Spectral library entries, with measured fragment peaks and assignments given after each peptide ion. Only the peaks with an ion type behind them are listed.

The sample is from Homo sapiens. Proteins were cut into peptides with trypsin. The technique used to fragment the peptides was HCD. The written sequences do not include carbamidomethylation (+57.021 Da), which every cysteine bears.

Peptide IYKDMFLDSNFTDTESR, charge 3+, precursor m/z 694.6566
104.053;3 [immonium M] 120.081;76 [immonium F] 136.076;26 [immonium Y] 175.071;2 [internal DS-28]
175.119;9 [y1] 185.056;3 [internal DS-18] 189.087;2 [internal TD-28] 202.082;10 [internal SN]
203.066;5 [internal DS] 217.080;4 [internal TD] 221.128;4 [internal FT-28] 229.118;6 [internal LD]
233.165;6 [internal FL-28] 234.124;7 [internal NF-28] 244.128;4 [internal KD] 245.125;3 [y2-17]
247.074;6 [internal DM] 249.123;3 [internal FT] 249.159;32 [a2] 261.160;4 [internal FL]
262.120;2 [internal NF] 262.150;33 [y2] 277.154;8 [b2] 292.165;6 [internal YK]
299.100;2 [internal DSN-18] 317.109;3 [internal DSN] 345.656;4 [y6-18(2+)] 373.185;2 [y3-18]
375.170;3 [internal KDM] 376.187;4 [internal FLD] 391.193;11 [y3] 394.143;11 [internal DMF]
407.190;3 [internal YKD] 419.192;4 [y7-18(2+)] 428.196;2 [y7(2+)] 464.178;2 [internal DSNF]
492.241;48 [y4] 507.226;6 [internal DMFL] 513.751;4 [b8(2+)] 520.280;7 [b4]
522.238;8 [internal KDMF] 590.246;3 [y5-17] 607.267;64 [y5] 651.316;7 [b5]
690.301;6 [y6-18] 708.315;100 [y6] 770.392;3 [a6] 798.386;18 [b6]
837.375;8 [y7-18] 855.384;41 [y7] 894.893;3 [y15-17(2+)] 895.392;5 [y15-17(2+) M+1]
903.400;4 [y15(2+)] 911.467;8 [b7] 951.424;5 [y8-18] 952.402;8 [y8-17]
969.426;13 [y8] 1026.495;6 [b8] 1038.446;2 [y9-18] 1039.433;9 [y9-17]
1056.460;11 [y9] 1095.511;2 [b9-18] 1096.492;2 [b9-17] 1113.520;3 [b9]
1153.475;3 [y10-18] 1154.462;12 [y10-17] 1171.490;13 [y10] 1210.550;2 [b10-17]
1227.567;7 [b10] 1284.562;2 [y11]
P(correct): 0.99

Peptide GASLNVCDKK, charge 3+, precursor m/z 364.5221
101.071;80 [a2] 129.066;38 [b2] 129.102;32 [y1-18] 129.594;6 [y2-17(2+)]
130.086;9 [y1-17] 131.082;3 [internal AS-28] 133.043;6 [immonium C(cam)] 138.108;4 [y2(2+)]
147.113;13 [y1] 159.077;2 [internal AS] 173.128;100 [internal SL-28] 183.113;7 [internal SL-18]
186.124;12 [internal NV-28] 187.108;2 [y3-17(2+)] 198.087;1 [b3-18] 201.123;21 [internal SL]
214.118;6 [internal NV] 216.098;4 [b3] 228.134;7 [internal LN] 244.129;3 [internal DK]
257.197;4 [y2-18] 258.180;2 [y2-17] 260.107;2 [internal VC] 275.208;25 [y2]
276.064;5 [internal CD] 297.155;2 [internal SLN-18] 315.166;8 [internal SLN] 325.171;3 [y5(2+)]
327.202;1 [internal LNV] 373.679;3 [y6-17(2+)] 374.148;1 [internal NVC] 375.132;3 [internal VCD]
382.192;17 [y6(2+)] 390.235;6 [y3] 404.159;6 [internal CDK] 414.233;2 [internal SLNV]
425.214;2 [b5-18] 430.223;2 [y7-17(2+)] 438.734;11 [y7(2+)] 482.250;21 [y8(2+)]
489.174;3 [internal NVCD] 532.251;3 [y4-18] 550.265;25 [y4] 649.334;17 [y5]
745.362;2 [y6-18] 746.350;11 [y6-17] 763.376;40 [y6]
P(correct): 0.99

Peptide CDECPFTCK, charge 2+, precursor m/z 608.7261
84.081;19 [immonium K-17] 102.055;3 [immonium E] 120.081;3 [immonium F] 129.103;28 [y1-18]
130.087;16 [y1-17] 133.043;41 [a1] 147.113;24 [y1] 248.070;9 [a2]
258.055;2 [b2-18] 262.084;8 [internal TC] 276.065;59 [b2] 289.132;3 [y2-18]
290.081;4 [internal EC] 307.143;28 [y2] 326.658;2 [y5(2+)] 328.165;3 [internal PFT-18]
346.178;4 [internal PFT] 387.098;10 [b3-18] 405.108;42 [b3] 405.157;5 [internal CPF]
408.191;31 [y3] 506.206;10 [internal CPFT] 555.261;9 [y4] 565.135;7 [b4]
599.721;2 [precursor-18(2+)] 634.303;8 [y5-18] 652.312;100 [y5] 795.315;8 [y6-17]
812.343;28 [y6] 923.367;12 [y7-18] 941.383;21 [y7] 1056.406;11 [y8]
P(correct): 0.99

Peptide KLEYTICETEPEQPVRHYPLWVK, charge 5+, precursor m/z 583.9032
246.181;7 [y2] 355.161;15 [internal PEQ] 373.119;13 [internal CET-18] 391.127;15 [internal CET]
394.161;8 [internal EYT] 397.223;7 [internal PLW] 432.260;14 [y3] 520.172;9 [internal CETE]
534.294;15 [b4] 550.305;48 [y13(3+)] 550.638;56 [y13(3+) M+1] 617.330;62 [b5-18]
635.339;91 [b5] 642.398;35 [y5] 647.877;39 [y10(2+)] 711.905;11 [y11(2+)]
720.429;8 [a6] 723.361;14 [y17(3+)] 730.418;19 [b6-18] 748.424;52 [b6]
776.430;12 [y12(2+)] 824.952;100 [y13(2+)] 889.478;13 [y14(2+)] 889.976;17 [y14(2+) M+1]
908.457;9 [b7] 939.997;33 [y15(2+)]
P(correct): 0.99